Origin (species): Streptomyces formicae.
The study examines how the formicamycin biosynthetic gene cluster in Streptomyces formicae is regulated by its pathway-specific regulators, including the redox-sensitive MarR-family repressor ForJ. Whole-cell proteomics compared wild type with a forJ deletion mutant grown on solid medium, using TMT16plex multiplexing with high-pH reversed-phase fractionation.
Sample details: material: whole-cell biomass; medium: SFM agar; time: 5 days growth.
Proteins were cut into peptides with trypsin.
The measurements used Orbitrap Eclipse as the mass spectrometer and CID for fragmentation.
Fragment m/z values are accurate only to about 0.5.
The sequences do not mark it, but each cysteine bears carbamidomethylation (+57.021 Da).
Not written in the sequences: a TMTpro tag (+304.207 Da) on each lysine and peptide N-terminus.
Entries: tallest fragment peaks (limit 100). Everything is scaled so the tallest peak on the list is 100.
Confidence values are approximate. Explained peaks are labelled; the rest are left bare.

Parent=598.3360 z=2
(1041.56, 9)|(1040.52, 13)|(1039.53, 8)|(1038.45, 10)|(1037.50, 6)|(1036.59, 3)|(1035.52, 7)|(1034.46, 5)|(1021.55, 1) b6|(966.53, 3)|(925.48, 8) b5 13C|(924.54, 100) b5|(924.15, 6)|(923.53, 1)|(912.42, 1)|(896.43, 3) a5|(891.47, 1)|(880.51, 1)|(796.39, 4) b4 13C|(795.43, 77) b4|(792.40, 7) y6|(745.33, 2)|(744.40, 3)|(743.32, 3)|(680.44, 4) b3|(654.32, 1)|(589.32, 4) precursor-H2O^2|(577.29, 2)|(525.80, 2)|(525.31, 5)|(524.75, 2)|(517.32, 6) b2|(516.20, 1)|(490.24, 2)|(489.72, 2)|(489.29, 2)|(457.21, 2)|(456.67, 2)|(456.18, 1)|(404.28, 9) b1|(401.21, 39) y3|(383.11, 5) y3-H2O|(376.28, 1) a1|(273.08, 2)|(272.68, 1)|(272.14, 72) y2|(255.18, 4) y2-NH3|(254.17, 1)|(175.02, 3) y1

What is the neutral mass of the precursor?
From (m/z − 1.00728) × 2 we get 1194.657 Da.

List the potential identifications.
* VLYDEPR, firm

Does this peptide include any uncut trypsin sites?
No.